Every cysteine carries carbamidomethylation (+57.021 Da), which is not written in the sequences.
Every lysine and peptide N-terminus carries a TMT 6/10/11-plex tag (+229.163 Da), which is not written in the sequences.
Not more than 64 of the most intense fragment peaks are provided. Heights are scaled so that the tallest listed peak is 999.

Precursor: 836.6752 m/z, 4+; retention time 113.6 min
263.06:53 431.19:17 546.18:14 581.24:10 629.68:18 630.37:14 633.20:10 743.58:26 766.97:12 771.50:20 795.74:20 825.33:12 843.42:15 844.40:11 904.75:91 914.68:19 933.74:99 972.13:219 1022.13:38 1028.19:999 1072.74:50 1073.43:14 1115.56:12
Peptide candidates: {"VVGDRENGSDNLPSSAGSGDKPLSDPAPF": "90%"}
Chemical formula: C137[13C]8H229N37[15N]2O51 | Theoretical neutral mass: 3342.6734 Da | Precursor error: -0.5 ppm | Intensity explained: 88% | Bond coverage: 6 of 28 | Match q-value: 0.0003 | From protein: Tumor protein D54 (TPD52L2, O43399) | Position in protein: 178-206
Ions assigned:
* 263.06 = y2
* 431.19 = y4
* 546.18 = y5
* 633.20 = y6
* 743.58 = b12^2
* 1072.74 = b20^2
* 904.75 = b23^3
* 972.13 = b25^3
* 1028.19 = b27^3
* 933.74 = b24^3 or b17-H2O^2

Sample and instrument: Origin (species): Homo sapiens. The sample: run type: fraction series; strain: Jurkat; material: cells; health: T-cell acute lymphoblastic leukemia cell line; time: 4 hours; tmt channels: vehicle (DMSO) x3, ALV1 1 µM, ALV2 1 µM; fraction: 5. Proteolysis: trypsin. Instrument = Orbitrap Fusion Lumos; fragmentation = CID. Expect fragment mass errors of up to 0.5 m/z.